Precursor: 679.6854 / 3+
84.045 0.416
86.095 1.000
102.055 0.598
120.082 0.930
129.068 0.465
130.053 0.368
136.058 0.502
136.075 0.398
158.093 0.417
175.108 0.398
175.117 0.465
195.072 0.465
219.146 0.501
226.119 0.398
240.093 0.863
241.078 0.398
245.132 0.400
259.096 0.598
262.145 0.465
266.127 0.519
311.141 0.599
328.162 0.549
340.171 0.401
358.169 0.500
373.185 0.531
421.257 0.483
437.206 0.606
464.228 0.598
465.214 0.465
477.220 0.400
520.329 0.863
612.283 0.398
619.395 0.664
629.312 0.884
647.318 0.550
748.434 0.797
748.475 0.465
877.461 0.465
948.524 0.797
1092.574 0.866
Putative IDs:
* QQAATFLNAGSAEEVVFVR - confident
Mods: none; Formula: C90H141N25O29; Theoretical neutral mass: 2036.0327 Da; Cleavages seen: 10 of 18; Precursor neutral mass: 2036.034 Da; Order not fixed by the main ion series: Q1-A3, A4-F6, L7-A9, G10-S11, F17-V18
Assignments:
imm. E-H2O 84.045
imm. L/I 86.095
imm. E 102.055
imm. F 120.082
int(AG) 129.068
y1-NH3 158.093
y1 175.117
b2-NH3 240.093
b3-NH3 311.141
b3 328.162
y3 421.257
y4 520.329
y5 619.395
b6-H2O 629.312
b6 647.318
y6 748.434
y7 877.461
y8 948.524
y10 1092.574

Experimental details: Derived from Klebsiella pneumoniae. Phosphoproteomics of bacteria using a phosphopeptide enrichment protocol designed to identify over 1000 phosphopeptides from a single bacterial sample, used to define serine/threonine phosphorylation motifs. Sample details: extract: phosphopeptide enrichment. Proteins were subjected to digestion with trypsin. The data come from TripleTOF 5600.